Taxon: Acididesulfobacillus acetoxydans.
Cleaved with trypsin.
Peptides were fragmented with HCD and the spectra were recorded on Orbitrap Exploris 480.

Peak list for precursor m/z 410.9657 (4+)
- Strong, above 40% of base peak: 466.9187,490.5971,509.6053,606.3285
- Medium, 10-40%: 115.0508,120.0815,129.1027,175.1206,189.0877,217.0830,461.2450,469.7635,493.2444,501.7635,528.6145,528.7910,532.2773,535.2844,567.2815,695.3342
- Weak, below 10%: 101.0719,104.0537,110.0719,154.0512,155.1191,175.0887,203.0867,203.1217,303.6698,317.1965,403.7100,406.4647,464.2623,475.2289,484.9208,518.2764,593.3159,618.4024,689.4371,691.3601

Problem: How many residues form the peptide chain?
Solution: It contains 17 residues.

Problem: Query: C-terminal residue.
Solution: Residue: arginine (R).

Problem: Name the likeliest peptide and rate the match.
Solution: GGGAGREPGRGPQFAAR
Probability: 0.99
Other contenders: -

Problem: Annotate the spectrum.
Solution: 101.0719 [immonium Q], 115.0508 [b2], 120.0815 [immonium F], 175.1206 [y1], 317.1965 [y3], 406.4647 [precursor-H2O^4], 464.2623 [y4], 466.9187 [y13^3], 490.5971 [y14^3], 509.6053 [y15^3], 528.6145 [y16^3], 528.7910 [y10^2], 593.3159 [y11^2], 691.3601 [y13-NH3^2]